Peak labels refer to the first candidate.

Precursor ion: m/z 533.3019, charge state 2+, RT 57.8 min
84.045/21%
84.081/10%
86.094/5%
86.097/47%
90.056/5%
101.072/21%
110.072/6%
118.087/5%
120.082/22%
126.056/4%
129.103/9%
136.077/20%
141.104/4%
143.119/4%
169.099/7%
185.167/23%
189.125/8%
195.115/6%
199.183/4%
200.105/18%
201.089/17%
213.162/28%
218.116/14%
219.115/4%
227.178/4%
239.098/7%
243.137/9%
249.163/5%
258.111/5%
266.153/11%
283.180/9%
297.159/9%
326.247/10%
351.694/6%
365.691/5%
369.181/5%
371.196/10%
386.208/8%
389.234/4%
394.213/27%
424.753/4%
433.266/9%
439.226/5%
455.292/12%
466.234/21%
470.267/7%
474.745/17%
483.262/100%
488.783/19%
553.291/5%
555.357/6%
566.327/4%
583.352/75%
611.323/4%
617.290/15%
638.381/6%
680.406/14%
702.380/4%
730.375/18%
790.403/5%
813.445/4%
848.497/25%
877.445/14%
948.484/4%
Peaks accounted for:
y1: 90.056
y2: 218.116
y4: 386.208
y5: 483.262
y6: 611.323
b2: 213.162
b3: 326.247
b4: 455.292
b5: 583.352
b6: 680.406
b8: 848.497
y2-H2O: 200.105
y2-NH3: 201.089
y4-NH3: 369.181
y5-NH3: 466.234
b5-NH3: 566.327
a2: 185.167
a5: 555.357
internal-PA-CO: 141.104
internal-PA: 169.099
internal-PP: 195.115
internal-LL-CO: 199.183
internal-LL: 227.178
internal-LE: 243.137
internal-EQ: 258.111
internal-PPA: 266.153
internal-PAQ: 297.159
internal-LEQ: 371.196
internal-QPPA: 394.213
immonium E-H2O: 84.045
immonium L/I: 86.097
immonium Q: 101.072
Peptide candidates:
* VLLEQPPAQA - almost certain, 99%
PTMs: none | Molecular formula: C48H80N12O15 | Calculated monoisotopic mass: 1064.5866 Da | Precursor mass error: +2.5 ppm | Cleavages seen: 7 of 9 | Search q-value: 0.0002 | Precursor neutral mass: 1064.589 Da
Looks chimeric with: RM(ox)AQNIFAV/2 at m/z 533.28, with y1 118.087, y2 189.125, b5 617.290, b6 730.375, b7 877.445, b8 948.484

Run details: The sample under study is from Homo sapiens. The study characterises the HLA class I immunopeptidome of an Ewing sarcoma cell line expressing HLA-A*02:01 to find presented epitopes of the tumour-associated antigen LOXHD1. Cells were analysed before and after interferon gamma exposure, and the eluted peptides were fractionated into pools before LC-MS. Sample conditions: run type: fraction series; strain: SK-N-MC expressing HLA-A*02:01; material: cells; health: Ewing sarcoma; treatment: interferon gamma; dose: 100 IU/mL; time: 24 h; extract: HLA class I peptides (bb7.2 immunoprecipitation); fraction: 4. A protease was not used on the sample before the peptides were measured. Mass spectrometer: Orbitrap Fusion. Fragmentation method: HCD.